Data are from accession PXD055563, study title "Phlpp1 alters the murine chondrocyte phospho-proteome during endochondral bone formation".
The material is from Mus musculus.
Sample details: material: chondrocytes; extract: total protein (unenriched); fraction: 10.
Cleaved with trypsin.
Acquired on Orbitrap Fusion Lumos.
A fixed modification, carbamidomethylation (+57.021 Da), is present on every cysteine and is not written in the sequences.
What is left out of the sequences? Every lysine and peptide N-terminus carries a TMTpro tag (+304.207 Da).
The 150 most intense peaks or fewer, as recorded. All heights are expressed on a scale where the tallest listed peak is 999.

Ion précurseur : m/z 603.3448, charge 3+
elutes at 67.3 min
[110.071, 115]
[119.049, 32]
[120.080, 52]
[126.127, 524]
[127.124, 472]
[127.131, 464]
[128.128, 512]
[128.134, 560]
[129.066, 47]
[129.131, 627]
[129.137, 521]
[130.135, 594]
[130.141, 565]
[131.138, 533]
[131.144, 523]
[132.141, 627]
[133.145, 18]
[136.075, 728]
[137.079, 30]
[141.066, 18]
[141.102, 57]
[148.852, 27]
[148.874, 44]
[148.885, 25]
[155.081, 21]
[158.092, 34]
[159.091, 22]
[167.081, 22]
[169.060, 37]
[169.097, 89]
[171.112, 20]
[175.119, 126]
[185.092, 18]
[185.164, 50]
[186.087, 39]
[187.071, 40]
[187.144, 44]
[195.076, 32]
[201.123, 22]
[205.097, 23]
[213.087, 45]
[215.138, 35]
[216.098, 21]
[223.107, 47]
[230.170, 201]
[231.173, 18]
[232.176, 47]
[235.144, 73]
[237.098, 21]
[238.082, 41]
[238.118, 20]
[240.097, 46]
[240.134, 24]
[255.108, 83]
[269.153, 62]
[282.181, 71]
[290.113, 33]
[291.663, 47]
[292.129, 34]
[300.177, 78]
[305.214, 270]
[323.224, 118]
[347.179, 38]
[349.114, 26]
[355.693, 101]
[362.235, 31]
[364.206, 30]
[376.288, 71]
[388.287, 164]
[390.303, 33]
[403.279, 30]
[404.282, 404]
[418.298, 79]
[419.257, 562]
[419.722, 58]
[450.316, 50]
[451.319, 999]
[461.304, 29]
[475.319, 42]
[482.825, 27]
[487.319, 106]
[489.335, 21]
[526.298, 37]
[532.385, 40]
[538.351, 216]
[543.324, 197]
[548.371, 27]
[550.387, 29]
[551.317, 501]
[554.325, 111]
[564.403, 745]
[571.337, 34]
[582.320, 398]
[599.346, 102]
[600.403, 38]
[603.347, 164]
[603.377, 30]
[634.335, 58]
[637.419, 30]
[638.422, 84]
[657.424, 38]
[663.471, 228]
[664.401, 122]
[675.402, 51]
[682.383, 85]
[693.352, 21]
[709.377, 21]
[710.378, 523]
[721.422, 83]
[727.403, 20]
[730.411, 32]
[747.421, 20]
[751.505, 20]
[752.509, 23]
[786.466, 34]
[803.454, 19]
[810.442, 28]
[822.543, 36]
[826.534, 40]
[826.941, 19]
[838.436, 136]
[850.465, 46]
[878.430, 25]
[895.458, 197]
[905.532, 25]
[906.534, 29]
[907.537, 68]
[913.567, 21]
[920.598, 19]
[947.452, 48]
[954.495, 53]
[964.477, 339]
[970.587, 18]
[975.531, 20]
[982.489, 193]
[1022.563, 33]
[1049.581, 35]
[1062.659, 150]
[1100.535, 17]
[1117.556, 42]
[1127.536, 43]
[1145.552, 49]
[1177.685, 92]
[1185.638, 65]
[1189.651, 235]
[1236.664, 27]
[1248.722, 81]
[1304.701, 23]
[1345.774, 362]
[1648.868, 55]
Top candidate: NYQQGSYVIK
Probability: 99%
Modified residues: only the fixed ones | Precursor mass error: +0.0 ppm | Bonds covered: 9 of 9 | From protein: cGMP-dependent protein kinase (Prkg2, Q8CAH8) | Protein's organism: Mus musculus | Neutral mass: 1807.013 Da | Order taken from the database: none
Peak labels:
126.127: tag reporter
127.124: tag reporter
127.131: tag reporter
128.128: tag reporter
128.134: tag reporter
129.131: tag reporter
129.137: tag reporter
130.135: tag reporter
130.141: tag reporter
131.138: tag reporter
131.144: tag reporter
132.141: tag reporter
133.145: tag reporter
136.075: Imm-Y
137.079: Imm-Y M+1
158.092: internal QG-CO
186.087: internal QG
292.129: internal YQ
305.214: tag ion
419.257: b1
451.319: y1
554.325: a2
564.403: y2
582.320: b2
603.347: parent³⁺
663.471: y3
682.383: a3
693.352: b3-NH3
710.378: b3
810.442: a4
826.534: y4
838.436: b4
878.430: b5-NH3
895.458: b5
913.567: y5
954.495: a6
964.477: b6-H2O
970.587: y6
982.489: b6
1117.556: a7
1127.536: b7-H2O
1145.552: b7